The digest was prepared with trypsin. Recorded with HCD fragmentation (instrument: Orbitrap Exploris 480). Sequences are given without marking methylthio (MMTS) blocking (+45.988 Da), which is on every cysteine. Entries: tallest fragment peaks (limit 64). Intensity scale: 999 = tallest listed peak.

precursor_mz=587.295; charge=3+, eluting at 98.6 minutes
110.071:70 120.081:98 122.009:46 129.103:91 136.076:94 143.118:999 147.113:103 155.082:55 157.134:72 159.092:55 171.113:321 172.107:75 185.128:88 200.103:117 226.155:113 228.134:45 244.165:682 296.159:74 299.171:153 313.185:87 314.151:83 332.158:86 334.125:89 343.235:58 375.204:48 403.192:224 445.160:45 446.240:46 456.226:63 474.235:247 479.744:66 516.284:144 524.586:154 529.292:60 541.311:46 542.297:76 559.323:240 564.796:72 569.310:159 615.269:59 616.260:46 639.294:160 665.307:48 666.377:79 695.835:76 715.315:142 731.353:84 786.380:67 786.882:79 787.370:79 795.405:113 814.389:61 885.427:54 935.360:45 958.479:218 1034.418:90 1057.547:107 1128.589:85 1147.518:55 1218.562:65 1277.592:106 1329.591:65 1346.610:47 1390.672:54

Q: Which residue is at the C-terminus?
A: Lysine, symbol K.

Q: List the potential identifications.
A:
1. AVQALCAVYEHWVPK, very strong, 99%

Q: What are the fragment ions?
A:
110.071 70 immonium H
120.081 98 ?
122.009 46 ?
129.103 91 y1-H2O
136.076 94 immonium Y
143.118 999 a2
147.113 103 y1
155.082 55 ?
157.134 72 internal AL-CO
159.092 55 immonium W
171.113 321 b2
172.107 75 internal QA-CO
185.128 88 internal AL
200.103 117 internal QA
226.155 113 y2-H2O
228.134 45 internal VQ
244.165 682 y2
296.159 74 ?
299.171 153 b3
313.185 87 internal QAL
314.151 83 ?
332.158 86 ?
334.125 89 internal ALC
343.235 58 y3
375.204 48 ?
403.192 224 ?
445.160 45 ?
446.240 46 ?
456.226 63 ?
474.235 247 ?
479.744 66 y7^2+
516.284 144 ?
524.586 154 ?
529.292 60 ?
541.311 46 ?
542.297 76 ?
559.323 240 ?
564.796 72 y9^2+
569.310 159 ?
615.269 59 b6-NH3
616.260 46 ?
639.294 160 y10^2+
665.307 48 ?
666.377 79 y5
695.835 76 y11^2+
715.315 142 ?
731.353 84 y12^2+
786.380 67 y13-H2O^2+
786.882 79 y13-H2O^2+ 13C
787.370 79 ?
795.405 113 ?
814.389 61 ?
885.427 54 ?
935.360 45 ?
958.479 218 y7
1034.418 90 ?
1057.547 107 y8
1128.589 85 y9
1147.518 55 ?
1218.562 65 ?
1277.592 106 y10
1329.591 65 ?
1346.610 47 ?
1390.672 54 y11

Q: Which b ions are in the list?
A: b2 and b3.

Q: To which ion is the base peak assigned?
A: The ion observed at m/z 143.118 is a2. It represents the first 2 residues (AV), charge 1+, minus CO.

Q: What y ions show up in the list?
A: y1, y2, y3, y5, y7, y8, y9, y10, y11 and y12.